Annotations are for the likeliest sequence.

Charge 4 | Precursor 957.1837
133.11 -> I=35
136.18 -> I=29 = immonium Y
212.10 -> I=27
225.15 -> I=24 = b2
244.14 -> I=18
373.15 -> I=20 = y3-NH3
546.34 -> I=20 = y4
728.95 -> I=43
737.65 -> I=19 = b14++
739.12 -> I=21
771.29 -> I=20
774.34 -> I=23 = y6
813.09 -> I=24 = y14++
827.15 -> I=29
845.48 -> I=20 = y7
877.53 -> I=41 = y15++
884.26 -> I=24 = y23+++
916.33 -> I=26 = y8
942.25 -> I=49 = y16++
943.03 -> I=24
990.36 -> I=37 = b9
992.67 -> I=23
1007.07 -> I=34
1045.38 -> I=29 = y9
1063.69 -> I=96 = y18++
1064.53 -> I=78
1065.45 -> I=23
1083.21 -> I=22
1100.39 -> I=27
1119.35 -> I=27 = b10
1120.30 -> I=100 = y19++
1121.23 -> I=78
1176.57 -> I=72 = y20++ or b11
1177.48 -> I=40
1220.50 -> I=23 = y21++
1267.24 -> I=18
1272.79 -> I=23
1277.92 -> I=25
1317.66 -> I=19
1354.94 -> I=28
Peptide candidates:
#1 SHFGGPDYEEGPNSLINEEEFFDAVEAALDRQDK, probability 99%
Molecular formula: C167H241N43O61; Error: -0.6 ppm; Explained intensity: 52%; Cleavages seen: 16 of 33; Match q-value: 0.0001; Order taken from the database: S1-H2, F3-E9, P12-N13, N17-E18, F21-V25, L29-D30, R31-K34

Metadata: The sample was obtained from Xenopus laevis. The sample: material: egg extract; extract: biotinylated H3.3 N-terminal tail peptide pull-down, streptavidin beads. Digested with trypsin. Recorded with HCD fragmentation (instrument: Orbitrap Fusion). The fragment scans are low resolution (about ±0.5 m/z).